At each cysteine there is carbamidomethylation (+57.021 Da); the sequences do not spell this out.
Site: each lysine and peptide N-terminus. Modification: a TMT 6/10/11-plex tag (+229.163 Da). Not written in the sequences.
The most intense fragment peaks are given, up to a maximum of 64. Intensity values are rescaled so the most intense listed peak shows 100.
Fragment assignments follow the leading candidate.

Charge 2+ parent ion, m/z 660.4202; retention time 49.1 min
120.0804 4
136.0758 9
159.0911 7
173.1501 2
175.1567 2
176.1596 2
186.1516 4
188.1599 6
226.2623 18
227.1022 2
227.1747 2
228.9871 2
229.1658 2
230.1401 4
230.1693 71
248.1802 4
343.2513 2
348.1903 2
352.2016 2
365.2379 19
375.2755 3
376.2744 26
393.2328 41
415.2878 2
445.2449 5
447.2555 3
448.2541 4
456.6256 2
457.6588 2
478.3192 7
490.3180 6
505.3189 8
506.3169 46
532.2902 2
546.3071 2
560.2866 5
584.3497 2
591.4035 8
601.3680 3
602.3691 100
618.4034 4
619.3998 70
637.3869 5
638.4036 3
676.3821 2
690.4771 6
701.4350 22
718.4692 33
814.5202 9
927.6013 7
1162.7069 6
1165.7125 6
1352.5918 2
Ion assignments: y1+ at 376.27, y2+ at 505.32, y3+ at 602.37, y4+ at 701.44, y5+ at 814.52, y6+ at 927.60, b1+ at 393.23, b2+ at 506.32, b3+ at 619.40, b4+ at 718.47, a1+ at 365.24, a2+ at 478.32, a3+ at 591.40, a4+ at 690.48, PE internal at 227.10, LL internal at 227.17, immonium Y at 136.08, cleaved tag at 230.17
First choice: YLLVPEK 99%
Modified residues: only the fixed ones | Calculated mass: 1318.8266 Da | Mass error: -0.6 ppm | Share of listed intensity explained: 78% | Bond coverage: 6 of 6 | Protein match: Probable ATP-dependent RNA helicase DDX49 (DDX49, Q9Y6V7) | Protein's organism: Homo sapiens | Neutral mass: 1318.826 Da

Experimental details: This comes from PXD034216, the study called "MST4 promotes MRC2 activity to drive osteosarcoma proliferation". The sample material stems from Homo sapiens. Sample details: strain: SaOS-2; material: osteosarcoma cells; tmt mix: MST4 overexpression and empty vector control, three replicates each. The digest was prepared with trypsin. MS instrument: Orbitrap Fusion | fragmentation: HCD.